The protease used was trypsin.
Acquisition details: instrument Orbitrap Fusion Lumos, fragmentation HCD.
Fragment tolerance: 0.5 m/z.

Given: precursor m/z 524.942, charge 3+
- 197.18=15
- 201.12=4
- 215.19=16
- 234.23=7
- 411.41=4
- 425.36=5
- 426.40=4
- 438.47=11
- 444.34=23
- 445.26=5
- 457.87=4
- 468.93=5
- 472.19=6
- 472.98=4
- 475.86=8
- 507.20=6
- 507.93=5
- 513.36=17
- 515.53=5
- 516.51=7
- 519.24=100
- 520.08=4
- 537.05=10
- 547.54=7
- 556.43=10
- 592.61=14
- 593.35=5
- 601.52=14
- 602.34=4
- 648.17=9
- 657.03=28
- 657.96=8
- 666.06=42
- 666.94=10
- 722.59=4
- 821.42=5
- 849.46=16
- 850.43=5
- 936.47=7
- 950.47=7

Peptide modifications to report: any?
None.

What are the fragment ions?
234.23 y2+ +SK | 444.34 y4+ +PL | 472.19 y8++ | 537.05 y9++ +E | 601.52 y10++ +E | 666.06 y11++ +E | 722.59 y12++ +I | 592.61 y10-H2O++ | 657.03 y11-H2O++ | 215.19 a2+ | 556.43 b9-H2O++ or y5-NH3+ | 519.24 precursor-H2O+++ | 445.26 y4+ isotope

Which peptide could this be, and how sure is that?
EIEEEKNKEPLSK (confidence 99%)

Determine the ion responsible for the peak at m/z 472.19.
The annotation at m/z 472.19 is y8++, which stands for the last 8 residues (KNKEPLSK), charge 2+.

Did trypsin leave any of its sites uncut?
The missed-cleavage count is 2, with no cut after K6 and K8.